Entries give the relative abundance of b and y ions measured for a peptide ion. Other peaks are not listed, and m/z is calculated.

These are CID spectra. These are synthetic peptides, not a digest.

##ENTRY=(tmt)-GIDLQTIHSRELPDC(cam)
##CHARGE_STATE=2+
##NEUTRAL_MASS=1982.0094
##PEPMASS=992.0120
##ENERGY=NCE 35
Product m/z            Relative intensity [%] annotation
391.128                2                      y3
400.276                2                      b2
515.303                23                     b3
628.387                3                      b4
675.888                5                      b10++
740.409                11                     b11++
756.445                6                      b5
789.356                2                      y6
796.952                25                     b12++
845.478                3                      b13++
857.493                4                      b6
876.388                5                      y7
902.991                100                    b14++
970.577                7                      b7
1013.447               7                      y8
1107.636               4                      b8
1126.531               3                      y9
1194.668               1                      b9
1227.579               5                      y10
1355.637               2                      y11
1468.721               17                     y12
1479.812               1                      b11
1583.748               2                      y13
1592.896               4                      b12

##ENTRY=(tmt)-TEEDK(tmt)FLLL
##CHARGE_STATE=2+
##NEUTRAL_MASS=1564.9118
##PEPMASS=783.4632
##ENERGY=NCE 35
Product m/z            Relative intensity [%] annotation
331.218                2                      b1
460.260                5                      b2
505.338                2                      y4
531.298                9                      b5++
589.303                6                      b3
604.832                36                     b6++
618.358                4                      y8++
661.374                100                    b7++
704.330                56                     b4
717.916                98                     b8++
862.596                30                     y5
977.623                6                      y6
1106.666               5                      y7
1235.708               3                      y8

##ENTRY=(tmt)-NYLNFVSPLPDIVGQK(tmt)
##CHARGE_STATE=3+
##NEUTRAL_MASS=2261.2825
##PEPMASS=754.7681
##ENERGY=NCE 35
Product m/z            Relative intensity [%] annotation
330.716                1                      y4++
344.213                2                      b1
376.276                25                     y1
493.298                59                     y7++
504.334                21                     y2
507.276                4                      b2
549.840                1                      y8++
561.356                62                     y3
598.366                100                    y9++
620.361                9                      b3
641.882                27                     y10++
660.424                41                     y4
691.416                4                      y11++
734.403                16                     b4
773.508                4                      y5
821.972                4                      y13++
881.472                16                     b5
888.535                4                      y6
980.540                52                     b6
985.588                49                     y7
1067.572               54                     b7
1098.672               2                      y8
1195.725               11                     y9
1277.709               21                     b9
1282.757               6                      y10

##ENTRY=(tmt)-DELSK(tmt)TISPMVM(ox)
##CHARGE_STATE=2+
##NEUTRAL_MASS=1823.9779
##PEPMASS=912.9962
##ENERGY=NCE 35
Product m/z            Relative intensity [%] annotation
265.122                1                      y2
345.197                7                      b1
396.162                1                      y3
474.240                3                      b2
493.215                15                     y4
566.834                7                      b6++
580.247                6                      y5
587.324                5                      b3
623.376                19                     b7++
666.892                40                     b8++
674.356                2                      b4
715.419                5                      b9++
740.901                1                      y11++
780.939                72                     b10++
794.379                1                      y7
830.473                100                    b11++
1031.614               6                      b5
1132.661               5                      b6
1151.637               2                      y8
1238.669               2                      y9
1245.745               19                     b7
1332.777               32                     b8
1351.753               2                      y10
1480.795               2                      y11
1560.871               2                      b10
1659.939               2                      b11

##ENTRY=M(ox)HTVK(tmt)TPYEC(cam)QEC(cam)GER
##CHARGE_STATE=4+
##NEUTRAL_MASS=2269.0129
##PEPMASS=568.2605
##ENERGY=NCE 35
Product m/z            Relative intensity [%] annotation
175.119                5                      y1
243.112                1                      b4++
261.110                5                      y4++
285.102                5                      b2
304.162                2                      y2
325.632                2                      y5++
347.530                5                      b7+++
361.183                27                     y3
386.149                3                      b3
389.661                14                     y6++
401.885                6                      b8+++
421.741                12                     b5++
444.899                42                     b9+++
469.676                26                     y7++
472.265                61                     b6++
485.218                7                      b4
498.242                62                     b10+++
521.214                75                     y4
534.198                20                     y8++
540.929                82                     b11+++
583.943                60                     b12+++
595.941                1                      y12+++
602.323                66                     b8++
615.729                4                      y9++
628.964                3                      y13+++
637.286                45                     b13+++
650.256                58                     y5
656.293                17                     b14+++
662.647                5                      y14+++
664.256                24                     y10++
666.845                100                    b9++
699.308                22                     b15+++
708.333                4                      y15+++
714.780                9                      y11++
746.860                37                     b10++
778.315                31                     y6
810.889                26                     b11++
875.411                10                     b12++
893.409                3                      y12++
938.345                11                     y7
1067.388               3                      y8

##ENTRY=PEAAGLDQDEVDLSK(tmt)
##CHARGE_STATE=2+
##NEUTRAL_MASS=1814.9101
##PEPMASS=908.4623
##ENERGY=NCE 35
Product m/z            Relative intensity [%] annotation
298.140                14                     b3
369.177                11                     b4
376.276                55                     y1
426.198                5                      b5
463.308                52                     y2
517.782                1                      y7++
539.282                20                     b6
576.392                87                     y3
581.811                3                      y8++
639.325                2                      y9++
654.309                56                     b7
691.419                100                    y4
695.867                2                      y10++
724.378                3                      y11++
759.896                9                      y12++
782.368                12                     b8
790.487                47                     y5
795.415                31                     y13++
859.936                9                      y14++
897.395                19                     b9
919.530                46                     y6
1026.438               12                     b10
1034.557               52                     y7
1125.506               15                     b11
1162.615               57                     y8
1240.533               34                     b12
1277.642               88                     y9
1353.617               13                     b13
1390.726               13                     y10
1440.649               12                     b14
1447.748               36                     y11
1518.785               13                     y12
1589.822               5                      y13

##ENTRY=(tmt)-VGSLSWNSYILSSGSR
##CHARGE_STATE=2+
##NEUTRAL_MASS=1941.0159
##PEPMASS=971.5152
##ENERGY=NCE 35
Product m/z            Relative intensity [%] annotation
319.172                4                      y3
329.239                37                     b1
386.260                25                     b2
406.204                11                     y4
441.738                3                      y8++
473.292                69                     b3
485.254                3                      y9++
493.237                26                     y5
542.275                3                      y10++
586.376                54                     b4
606.321                39                     y6
635.315                2                      y11++
673.408                60                     b5
678.831                2                      y12++
719.405                29                     y7
778.889                3                      y14++
807.400                4                      y15++
859.488                24                     b6
882.468                28                     y8
973.530                10                     b7
1060.562               31                     b8
1083.543               56                     y10
1223.626               48                     b9
1269.622               51                     y11
1336.710               54                     b10
1356.654               90                     y12
1449.794               42                     b11
1469.738               33                     y13
1536.826               13                     b12
1556.770               22                     y14
1613.792               100                    y15
1623.858               3                      b13
1680.879               2                      b14
1767.911               21                     b15

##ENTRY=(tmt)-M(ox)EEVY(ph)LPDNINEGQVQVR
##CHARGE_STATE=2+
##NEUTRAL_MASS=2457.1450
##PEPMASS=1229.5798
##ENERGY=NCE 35
Product m/z            Relative intensity [%] annotation
377.206                2                      b1
402.246                4                      y3
501.314                4                      y4
506.248                6                      b2
578.807                1                      y10++
629.373                2                      y5
635.291                11                     b3
636.321                2                      y11++
686.394                27                     y6
734.359                12                     b4
815.437                11                     y7
912.438                5                      y15++
929.480                21                     y8
976.959                2                      y16++
977.389                21                     b5
1042.564               10                     y9
1090.473               54                     b6
1156.607               97                     y10
1187.526               6                      b7
1271.634               4                      y11
1302.553               41                     b8
1368.687               100                    y12
1416.596               4                      b9
1481.771               25                     y13
1529.680               6                      b10
1643.723               6                      b11
1724.800               15                     y14
1772.765               7                      b12
1823.869               9                      y15
1829.787               1                      b13
1952.911               1                      y16
1957.845               3                      b14

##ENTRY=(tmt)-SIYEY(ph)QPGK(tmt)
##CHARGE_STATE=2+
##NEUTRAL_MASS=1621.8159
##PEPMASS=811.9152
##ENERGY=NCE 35
Product m/z            Relative intensity [%] annotation
317.202                24                     b1
376.276                21                     y1
430.286                40                     b2
433.297                8                      y2
530.350                100                    y3
593.350                35                     b3
658.409                7                      y4
722.392                43                     b4
901.438                37                     y5
965.422                19                     b5
1030.481               9                      y6
1093.480               76                     b6
1190.533               2                      b7
1193.544               81                     y7
1247.555               11                     b8
1306.628               14                     y8

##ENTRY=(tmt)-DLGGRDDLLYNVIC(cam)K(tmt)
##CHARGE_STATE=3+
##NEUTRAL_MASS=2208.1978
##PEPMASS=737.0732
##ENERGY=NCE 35
Product m/z            Relative intensity [%] annotation
325.199                2                      y3++
345.197                16                     b1
364.716                6                      b5++
374.733                2                      y4++
376.276                15                     y1
422.230                18                     b6++
431.755                3                      y5++
458.281                4                      b2
479.743                100                    b7++
513.286                2                      y6++
515.303                4                      b3
536.306                77                     y2
572.324                5                      b4
592.827                26                     b9++
626.370                4                      y8++
649.390                63                     y3
674.359                39                     b10++
683.884                4                      y9++
748.459                15                     y4
780.915                50                     b12++
837.457                39                     b13++
843.452                4                      b6
847.958                3                      y12++
862.502                21                     y5
876.469                9                      y13++
917.472                11                     b14++
933.011                45                     y14++
958.479                5                      b7
1025.565               22                     y6
1071.563               3                      b8
1138.649               6                      y7
1184.647               8                      b9
1251.733               29                     y8
1347.711               4                      b10
1366.760               7                      y9
1461.754               2                      b11
1560.822               3                      b12
1673.906               2                      b13

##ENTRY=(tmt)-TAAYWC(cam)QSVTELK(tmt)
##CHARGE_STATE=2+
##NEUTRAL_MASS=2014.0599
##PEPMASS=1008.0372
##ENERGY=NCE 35
Product m/z            Relative intensity [%] annotation
331.218                16                     b1
376.276                48                     y1
402.255                40                     b2
473.292                79                     b3
489.360                48                     y2
618.402                24                     y3
636.355                100                    b4
719.450                81                     y4
771.895                1                      y10++
807.413                1                      y11++
818.518                28                     y5
822.435                48                     b5
842.932                8                      y12++
905.551                58                     y6
982.465                35                     b6
1033.609               28                     y7
1110.524               34                     b7
1193.640               91                     y8
1197.556               28                     b8
1296.624               27                     b9
1379.719               100                    y9
1397.672               23                     b10
1526.715               32                     b11
1542.782               44                     y10
1613.819               25                     y11
1639.799               27                     b12
1684.857               22                     y12

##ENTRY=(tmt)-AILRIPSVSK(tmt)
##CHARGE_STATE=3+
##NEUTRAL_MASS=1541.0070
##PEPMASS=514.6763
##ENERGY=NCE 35
Product m/z            Relative intensity [%] annotation
188.642                4                      y1++
232.158                1                      y2++
301.207                11                     b1
342.242                100                    b4++
373.734                28                     y5++
376.276                17                     y1
398.784                11                     b5++
414.291                24                     b2
430.276                6                      y6++
447.310                2                      b6++
463.308                54                     y2
490.826                12                     b7++
508.327                37                     y7++
527.375                13                     b3
540.361                7                      b8++
562.376                24                     y3
564.869                12                     y8++
583.877                7                      b9++
621.411                32                     y9++
649.408                22                     y4
683.477                13                     b4
746.461                65                     y5
796.561                2                      b5
859.545                12                     y6
1079.714               1                      b8

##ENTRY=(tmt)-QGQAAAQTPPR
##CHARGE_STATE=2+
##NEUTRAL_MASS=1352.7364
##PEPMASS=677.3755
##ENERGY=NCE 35
Product m/z            Relative intensity [%] annotation
272.172                6                      y2
335.188                3                      y6++
358.229                47                     b1
369.224                38                     y3
370.706                5                      y7++
415.250                14                     b2
470.272                22                     y4
498.765                2                      y10++
543.309                45                     b3
598.331                15                     y5
614.346                43                     b4
685.383                34                     b5
740.405                34                     y7
756.420                34                     b6
811.442                37                     y8
884.479                60                     b7
939.501                18                     y9
985.526                89                     b8
996.522                100                    y10
1082.579               1                      b9
1179.632               9                      b10

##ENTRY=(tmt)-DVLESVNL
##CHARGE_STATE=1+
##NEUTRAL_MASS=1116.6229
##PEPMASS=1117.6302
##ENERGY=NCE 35
Product m/z            Relative intensity [%] annotation
345.197                17                     b1
444.266                25                     b2
557.350                40                     b3
686.392                86                     b4
773.424                94                     b5
872.493                84                     b6
986.536                100                    b7